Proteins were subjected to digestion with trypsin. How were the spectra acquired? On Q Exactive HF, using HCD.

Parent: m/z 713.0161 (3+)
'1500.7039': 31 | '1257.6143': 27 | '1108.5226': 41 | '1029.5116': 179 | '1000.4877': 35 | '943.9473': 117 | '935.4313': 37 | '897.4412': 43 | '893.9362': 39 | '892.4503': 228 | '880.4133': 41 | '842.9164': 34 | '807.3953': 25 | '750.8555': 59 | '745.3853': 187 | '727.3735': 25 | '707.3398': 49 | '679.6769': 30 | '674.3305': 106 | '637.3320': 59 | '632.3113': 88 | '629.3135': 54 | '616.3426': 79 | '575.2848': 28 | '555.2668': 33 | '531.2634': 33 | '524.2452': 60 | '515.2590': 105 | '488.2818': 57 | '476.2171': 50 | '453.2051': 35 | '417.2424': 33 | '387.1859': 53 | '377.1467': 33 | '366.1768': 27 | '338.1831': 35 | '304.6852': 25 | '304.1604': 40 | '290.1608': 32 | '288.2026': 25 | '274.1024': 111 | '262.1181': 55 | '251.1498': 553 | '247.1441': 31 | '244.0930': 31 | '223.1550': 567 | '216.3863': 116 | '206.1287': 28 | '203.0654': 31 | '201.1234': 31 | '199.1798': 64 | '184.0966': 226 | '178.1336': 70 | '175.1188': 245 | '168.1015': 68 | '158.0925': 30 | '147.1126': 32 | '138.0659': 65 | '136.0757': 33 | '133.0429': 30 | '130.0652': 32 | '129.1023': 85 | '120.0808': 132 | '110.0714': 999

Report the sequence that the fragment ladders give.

The precursor at m/z 713.0161, charge 3+, has a neutral mass of 2136.026 Da.

Series: y; read from: C-terminus; start: water plus a proton (19.018):
y1 175.1188: +156.1010 = R
y2 304.1604: +129.0416 = E
y3 417.2424: +113.0820 = L/I
y4 488.2818: +71.0394 = A
y5 616.3426: +128.0608 = Q
y6 745.3853: +129.0427 = E
y7 892.4503: +147.0650 = F
y8 1029.5116: +137.0613 = H
y? 1257.6143: +228.1027 = a gap (could be D + L/I, or E + V, or M + P, or N + N, in either order)
y? 1500.7039: +243.0896 = a gap (could be D + Q, or E + N, or G + W, in either order)
Step from the final y ion to the whole peptide (MH+): 636.33 = a gap (residues unknown)

With a proton (1.007) as the starting point, the b ladder from the N-terminus reads:
b2 251.1498: +250.1425 = a gap (could be H + L/I, in either order)
b3 338.1831: +87.0333 = S
b4 453.2051: +115.0220 = D
b5 524.2452: +71.0401 = A
b6 637.3320: +113.0868 = L/I
b8 880.4133: +243.0813 = a gap (could be D + Q, or E + N, or G + W, in either order)
b? 1108.5226: +228.1093 = a gap (could be D + L/I, or E + V, or M + P, in either order)

These steps get as far as {250.1425}SDAL{243.0813}{228.1093}HFEQALER, leaving the gaps open. Read L as L or I.

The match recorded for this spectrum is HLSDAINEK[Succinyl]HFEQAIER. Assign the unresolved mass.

- HL: calculated 250.143, observed 250.1425
- NE: calculated 243.086, observed 243.0813
- K[Succinyl]: calculated 228.111, observed 228.1093
The peptide's calculated mass is 2136.024 Da.

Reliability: 99%
Peaks accounted for: {"110.0714": "H immonium", "120.0808": "F immonium", "158.0925": "y1-NH3", "175.1188": "y1", "201.1234": "LS internal", "203.0654": "SD internal", "223.1550": "a2", "244.0930": "NE internal", "251.1498": "b2", "274.1024": "SDA internal", "304.1604": "y2", "338.1831": "b3", "366.1768": "K[Succinyl]H internal", "387.1859": "LSDA internal", "417.2424": "y3", "453.2051": "b4", "488.2818": "y4", "515.2590": "y8++", "524.2452": "b5", "616.3426": "y5", "629.3135": "y9++", "637.3320": "b6", "707.3398": "p-NH3+++", "727.3735": "y6-H2O", "745.3853": "y6", "750.8555": "y11++", "807.3953": "y12++", "842.9164": "y13++", "880.4133": "b8", "892.4503": "y7", "935.4313": "y15-NH3++", "943.9473": "y15++", "1000.4877": "y16++", "1029.5116": "y8", "1108.5226": "b9", "1257.6143": "y9", "1500.7039": "y11"}